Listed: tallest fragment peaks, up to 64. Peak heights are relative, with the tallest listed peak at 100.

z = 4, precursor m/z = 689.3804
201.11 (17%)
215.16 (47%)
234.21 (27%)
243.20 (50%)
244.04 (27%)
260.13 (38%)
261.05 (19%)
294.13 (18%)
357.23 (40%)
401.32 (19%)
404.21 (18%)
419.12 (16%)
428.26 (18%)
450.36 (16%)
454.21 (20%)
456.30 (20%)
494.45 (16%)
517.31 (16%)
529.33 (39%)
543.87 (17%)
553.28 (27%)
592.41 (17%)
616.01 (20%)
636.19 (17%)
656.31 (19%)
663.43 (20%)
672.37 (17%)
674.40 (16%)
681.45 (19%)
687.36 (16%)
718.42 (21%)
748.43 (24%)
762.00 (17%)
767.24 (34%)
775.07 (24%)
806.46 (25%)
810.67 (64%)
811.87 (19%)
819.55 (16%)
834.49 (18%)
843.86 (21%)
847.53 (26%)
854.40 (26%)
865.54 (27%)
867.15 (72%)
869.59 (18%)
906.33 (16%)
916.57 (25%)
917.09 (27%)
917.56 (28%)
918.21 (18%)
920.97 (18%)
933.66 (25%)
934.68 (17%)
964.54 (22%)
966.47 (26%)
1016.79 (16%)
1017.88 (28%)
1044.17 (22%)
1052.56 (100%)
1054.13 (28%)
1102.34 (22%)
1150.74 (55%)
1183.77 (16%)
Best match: IENVPVATVVLGEHLHLSVGDDLLSK
How sure: confident, 99%
Could also be: n/a
Explained intensity: 39% | Bonds covered: 11 of 25 | Neutral mass: 2753.492 Da | Peptide ends: one end was not made by the enzyme | Residues the ladder does not order: I1-E2, T8-V10, G12-L15, H16-L17, S18-L24, S25-K26
Annotated peaks: 215.16 = a2 | 234.21 = y2 | 243.20 = b2 | 357.23 = b3 | 428.26 = a4 | 456.30 = b4 | 553.28 = b5 | 592.41 = y11^2 | 767.24 = y22^3 | 806.46 = b8-H2O | 810.67 = y15^2 | 867.15 = y16^2 | 916.57 = y17^2 or y9-NH3 | 933.66 = y9 | 934.68 = y9 M+1 | 1016.79 = y19^2 | 1052.56 = y20^2 | 1183.77 = y11

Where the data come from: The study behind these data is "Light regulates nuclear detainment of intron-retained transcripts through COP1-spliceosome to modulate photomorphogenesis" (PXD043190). The sample was sourced from Arabidopsis thaliana. Cleavage enzyme: trypsin. The spectra come from Orbitrap Fusion, and fragmentation was by HCD. Expect fragment mass errors of up to 0.5 m/z.